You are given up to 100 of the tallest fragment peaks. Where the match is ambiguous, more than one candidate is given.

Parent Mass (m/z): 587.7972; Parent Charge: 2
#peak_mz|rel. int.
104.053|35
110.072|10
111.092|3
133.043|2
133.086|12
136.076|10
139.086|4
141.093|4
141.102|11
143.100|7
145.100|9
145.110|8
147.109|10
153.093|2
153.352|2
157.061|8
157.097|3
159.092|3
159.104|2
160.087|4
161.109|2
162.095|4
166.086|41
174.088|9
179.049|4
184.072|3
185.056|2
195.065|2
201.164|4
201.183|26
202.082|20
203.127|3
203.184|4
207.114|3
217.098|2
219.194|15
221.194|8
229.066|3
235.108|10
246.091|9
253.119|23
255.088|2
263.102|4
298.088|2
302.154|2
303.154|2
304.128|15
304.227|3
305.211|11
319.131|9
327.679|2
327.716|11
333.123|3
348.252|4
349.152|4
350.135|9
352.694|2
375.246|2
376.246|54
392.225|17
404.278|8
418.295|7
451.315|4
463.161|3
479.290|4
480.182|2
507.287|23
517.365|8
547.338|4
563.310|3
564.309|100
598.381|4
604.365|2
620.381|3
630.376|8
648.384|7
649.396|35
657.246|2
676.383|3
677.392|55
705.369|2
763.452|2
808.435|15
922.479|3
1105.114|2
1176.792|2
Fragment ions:
y1 +F	166.086
y2 +S	253.119
b1 +(itraq8)-A	376.246
b2 +M	507.287
b3 +G	564.309
b4 +I	677.392
b5 +M	808.435
b6 +N	922.479
y2-H2O	235.108
y3-H2O	349.152
y3-NH3	350.135
y4-H2O	480.182
a1	348.252
a2	479.290
a4	649.396
internal NS-CO	174.088
internal NS-H2O	184.072
internal NS	202.082
internal MN	246.091
internal MGI	302.154
internal MNS	333.123
imm(M)	104.053
tag ion	305.211
Candidate sequences:
1. (itraq8)-AMGIMNSF (confidence 0.99)
Molecular formula: C44[13C]7H83N12[15N]O14S2 | Calculated monoisotopic mass: 1173.5829 Da | Bonds covered: 7 of 7 | Precursor neutral mass: 1173.580 Da

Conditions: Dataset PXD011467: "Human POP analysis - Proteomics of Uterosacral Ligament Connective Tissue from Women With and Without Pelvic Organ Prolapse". Organism: Homo sapiens. Sample conditions: material: uterosacral ligament connective tissue. The enzyme used for digestion was trypsin. The peptides were measured on Q Exactive.